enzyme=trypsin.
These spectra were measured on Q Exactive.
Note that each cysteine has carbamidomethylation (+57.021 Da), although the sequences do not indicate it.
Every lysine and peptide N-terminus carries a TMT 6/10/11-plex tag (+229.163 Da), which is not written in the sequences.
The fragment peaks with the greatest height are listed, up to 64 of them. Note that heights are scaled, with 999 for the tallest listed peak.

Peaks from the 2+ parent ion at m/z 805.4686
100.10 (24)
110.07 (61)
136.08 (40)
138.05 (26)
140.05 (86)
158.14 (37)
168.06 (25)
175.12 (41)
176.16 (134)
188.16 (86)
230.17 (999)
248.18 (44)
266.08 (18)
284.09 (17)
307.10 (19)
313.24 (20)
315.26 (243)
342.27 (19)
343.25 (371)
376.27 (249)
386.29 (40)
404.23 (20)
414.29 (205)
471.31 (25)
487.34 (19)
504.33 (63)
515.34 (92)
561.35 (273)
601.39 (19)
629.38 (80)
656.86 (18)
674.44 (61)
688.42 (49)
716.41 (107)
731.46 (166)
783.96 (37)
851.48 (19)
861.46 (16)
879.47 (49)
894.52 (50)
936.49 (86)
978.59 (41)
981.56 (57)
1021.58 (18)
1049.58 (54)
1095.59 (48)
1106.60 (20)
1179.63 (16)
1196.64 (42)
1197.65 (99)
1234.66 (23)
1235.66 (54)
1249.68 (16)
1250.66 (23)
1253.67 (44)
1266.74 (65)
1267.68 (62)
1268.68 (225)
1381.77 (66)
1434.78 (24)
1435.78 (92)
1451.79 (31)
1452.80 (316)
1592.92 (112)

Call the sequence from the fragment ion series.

The precursor, m/z 805.4686 with charge state 2+, has neutral mass 1608.923 Da.

y ions read from the C-terminal end; the starting point is water plus a proton (19.018):
y1 376.27: +357.25 = K(+229.16)
y2 504.33: +128.06 = Q
y3 561.35: +57.02 = G
y4 674.44: +113.09 = L/I
y5 731.46: +57.02 = G
y6 894.52: +163.06 = Y
y7 981.56: +87.04 = S
y8 1095.59: +114.03 = N
y9 1196.64: +101.05 = T
y10 1267.68: +71.04 = A
Intact peptide (MH+) less the final y ion: 342.25 = L/I with the terminal +229.16

b series read N-terminus first; origin at a proton (1.007):
b1 343.25: +342.24 = L/I with the terminal +229.16
b2 414.29: +71.04 = A
b3 515.34: +101.05 = T
b4 629.38: +114.04 = N
b5 716.41: +87.03 = S
b6 879.47: +163.06 = Y
b7 936.49: +57.02 = G
b8 1049.58: +113.09 = L/I
b9 1106.60: +57.02 = G
b10 1234.66: +128.06 = Q
Difference between MH+ less water and the last b ion: 357.26 = K(+229.16)

The sequence assigned to this spectrum is IATNSYGIGQK, and its computed mass is 1608.924 Da. The masses do not tell L from I, so that choice is not read from the ladders.

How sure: firm, 99%
Assigned peaks: y1 = 376.27 | y2 = 504.33 | y3 = 561.35 | y4 = 674.44 | y5 = 731.46 | y6 = 894.52 | y7 = 981.56 | y8 = 1095.59 | y9 = 1196.64 | y10 = 1267.68 | b1 = 343.25 | b2 = 414.29 | b3 = 515.34 | b4 = 629.38 | b5 = 716.41 | b6 = 879.47 | b7 = 936.49 | b8 = 1049.58 | b9 = 1106.60 | b10 = 1234.66 | y10-NH3 = 1250.66 | b6-H2O = 861.46 | a1 = 315.26 | a2 = 386.29 | a3 = 487.34 | a4 = 601.39 | a5 = 688.42 | a6 = 851.48 | a8 = 1021.58 | immonium Y = 136.08 | tag ion = 230.17